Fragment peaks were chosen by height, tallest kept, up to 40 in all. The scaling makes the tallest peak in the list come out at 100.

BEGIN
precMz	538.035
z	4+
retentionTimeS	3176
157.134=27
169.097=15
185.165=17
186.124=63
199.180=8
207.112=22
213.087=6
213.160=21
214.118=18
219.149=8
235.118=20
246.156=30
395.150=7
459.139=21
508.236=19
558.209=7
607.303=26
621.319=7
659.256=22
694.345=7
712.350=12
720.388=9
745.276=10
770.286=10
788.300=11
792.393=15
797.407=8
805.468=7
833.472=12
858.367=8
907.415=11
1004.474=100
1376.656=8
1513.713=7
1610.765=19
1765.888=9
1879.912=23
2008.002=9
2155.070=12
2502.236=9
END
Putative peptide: NVVLIPHC(+57.02)LVPDC(+57.02)EDKIK
Probability correct: 0.90
Lower-ranked matches: none
Modifications: carbamidomethylation on C8 and carbamidomethylation on C13 | Bonds covered: 7 of 17 | Source protein: Proline--tRNA ligase (SMACR_01158, A0A8S8ZFQ8) | Protein's organism: Sordaria macrospora | Order not fixed by the main ion series: N1-V2, V3-I5, C8-V10, C13-K18
Annotated peaks:
mz,ion
186.124,a2
214.118,b2
395.150,internal-PHC(+57.02)
508.236,internal-IPHC(+57.02)
607.303,internal-PHC(+57.02)LV
792.393,y6
907.415,y7
1004.474,y8
1376.656,y11
1513.713,y12
1610.765,y13

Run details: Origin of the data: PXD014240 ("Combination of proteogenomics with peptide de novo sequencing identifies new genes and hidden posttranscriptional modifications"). Biological source: Sordaria macrospora. Recorded for this sample: strain: R19027 (wild type); genotype: wild type; genome: PRJNA391581; material: mycelium; time: 7 days; medium: BMM liquid medium; method: trypsin digestion, pH 8. The proteins had been digested by trypsin.